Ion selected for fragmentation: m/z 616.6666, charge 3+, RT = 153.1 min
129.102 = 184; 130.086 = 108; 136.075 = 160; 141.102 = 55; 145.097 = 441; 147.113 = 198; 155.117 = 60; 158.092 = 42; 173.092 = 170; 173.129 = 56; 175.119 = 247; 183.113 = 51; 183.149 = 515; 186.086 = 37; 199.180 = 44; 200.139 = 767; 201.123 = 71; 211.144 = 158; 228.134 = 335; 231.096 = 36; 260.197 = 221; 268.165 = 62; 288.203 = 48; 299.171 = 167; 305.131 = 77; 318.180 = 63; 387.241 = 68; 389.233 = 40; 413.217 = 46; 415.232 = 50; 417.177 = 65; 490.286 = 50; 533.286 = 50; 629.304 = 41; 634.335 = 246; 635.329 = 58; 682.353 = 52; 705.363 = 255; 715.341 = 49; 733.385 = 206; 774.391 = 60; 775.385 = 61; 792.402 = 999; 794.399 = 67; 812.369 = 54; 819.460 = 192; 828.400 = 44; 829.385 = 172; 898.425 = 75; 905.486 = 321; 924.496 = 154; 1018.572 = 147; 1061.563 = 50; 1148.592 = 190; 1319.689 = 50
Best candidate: TAPLGFISHSFSLTELK (prob. 99%)
Modifications: none
Elemental formula: C86H134N20O25
Monoisotopic mass: 1846.9829 Da
Error: -2.7 ppm
Intensity explained: 28%
Bonds covered: 8 of 16
Source protein: RIKEN cDNA 2700097O09 gene (2700097O09Rik, Q6PGK3)
Location: 116-132
Species: Mus musculus
Observed mass: 1846.978 Da
Stretches of unproven order: T1-A2, P3-L4, G5-I7, S10-L13, T14-E15
Ion assignments:
129.102	y1-H2O+
130.086	y1-NH3+
145.097	a2+
147.113	y1+
173.092	b2+
260.197	y2+
268.165	internal-PLG
318.180	internal-LGF
415.232	internal-PLGF
490.286	y4+
733.385	y13++
819.460	y7-H2O+
924.496	b9+
1061.563	y9+
1148.592	y10+
Likely interfering peptide: NIANPTAM[Oxidation]LLSATNMLR/3 at m/z 616.32, with y1+ 175.119, b2+ 228.134, y2+ 288.203, b3+ 299.171, y4+ 533.286, y5+ 634.335, b7+ 682.353, y7+ 792.402, b8+ 829.385, y8+ 905.486, y9+ 1018.572

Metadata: The sample was obtained from Mus musculus. Experimental condition: material: whole brain lysate immunoprecipitate; treatment: anti-Gαo IP, GTPγS; dose: 100 µM nucleotide; extract: gel plug in-gel tryptic digest. Digestion: trypsin. The experiment used Q Exactive Plus as its mass spectrometer.